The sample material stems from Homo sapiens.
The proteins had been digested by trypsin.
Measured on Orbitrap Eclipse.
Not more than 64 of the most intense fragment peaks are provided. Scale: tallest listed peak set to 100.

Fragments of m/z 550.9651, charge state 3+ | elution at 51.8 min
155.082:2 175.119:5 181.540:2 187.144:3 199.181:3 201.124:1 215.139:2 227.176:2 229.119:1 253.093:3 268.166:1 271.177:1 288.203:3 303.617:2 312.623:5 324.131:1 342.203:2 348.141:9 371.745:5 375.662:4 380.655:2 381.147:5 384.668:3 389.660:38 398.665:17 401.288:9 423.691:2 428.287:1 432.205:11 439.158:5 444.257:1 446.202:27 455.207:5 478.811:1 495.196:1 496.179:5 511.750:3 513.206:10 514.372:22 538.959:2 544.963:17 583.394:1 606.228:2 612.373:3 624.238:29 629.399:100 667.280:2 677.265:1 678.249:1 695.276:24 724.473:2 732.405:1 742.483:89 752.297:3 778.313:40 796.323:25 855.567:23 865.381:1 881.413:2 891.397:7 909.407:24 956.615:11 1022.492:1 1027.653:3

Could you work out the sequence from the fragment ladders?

A precursor at m/z 550.9651 with charge 3+ means a neutral mass of 1649.873 Da.

The y ions, taken from the C-terminus, build up from water plus a proton (19.018):
y1 175.119: +156.101 = R
y2 288.203: +113.084 = L/I
y3 401.288: +113.085 = L/I
y4 514.372: +113.084 = L/I
y5 629.399: +115.027 = a mass that would fit D
y6 742.483: +113.084 = L/I
y7 855.567: +113.084 = L/I
y8 956.615: +101.048 = T
y9 1027.653: +71.038 = A
From: last y ion; to: whole peptide (MH+); difference: 623.23 = an unassigned stretch

b ladder, starting at 1.007 for a proton, read from the N-terminus:
b2 253.093: +252.086 = possibly D + H (order not shown)
b3 324.131: +71.038 = A
b4 439.158: +115.027 = D
b5 496.179: +57.021 = G
b6 624.238: +128.059 = Q
b7 695.276: +71.038 = A
b8 796.323: +101.047 = T
b9 909.407: +113.084 = L/I
b10 1022.492: +113.085 = L/I

The steps fix [gap 252.086]ADGQATLL[gap 115.027]LLLR, where a mass stands for residues that they leave open. Any L could be I.

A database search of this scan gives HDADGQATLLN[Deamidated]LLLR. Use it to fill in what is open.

252.086: HD, 252.086 by calculation
115.027: N[Deamidated], 115.027 by calculation
Its calculated mass is 1649.874 Da, and the precursor gives 1649.873.

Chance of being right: 0.99
What each peak is:
- 175.119: y1
- 187.144: int(TL-CO)
- 199.181: int(LL-CO)
- 201.124: int(LN[Deamidated]-CO)
- 215.139: int(TL)
- 227.176: int(LL)
- 229.119: int(LN[Deamidated])
- 253.093: b2
- 271.177: y2-NH3
- 288.203: y2
- 303.617: b6-H2O++
- 312.623: b6++
- 324.131: b3
- 342.203: int(LLN[Deamidated])
- 348.141: b7++
- 371.745: y6++
- 389.660: b8-H2O++
- 398.665: b8++
- 401.288: y3
- 428.287: y7++
- 439.158: b4
- 446.202: b9-H2O++
- 455.207: b9++
- 478.811: y8++
- 496.179: b5
- 511.750: b10++
- 514.372: y4
- 544.963: prec-H2O+++
- 606.228: b6-H2O
- 612.373: y5-NH3
- 624.238: b6
- 629.399: y5
- 667.280: a7
- 677.265: b7-H2O
- 678.249: b7-NH3
- 695.276: b7
- 742.483: y6
- 778.313: b8-H2O
- 796.323: b8
- 855.567: y7
- 881.413: a9
- 891.397: b9-H2O
- 909.407: b9
- 956.615: y8
- 1022.492: b10
- 1027.653: y9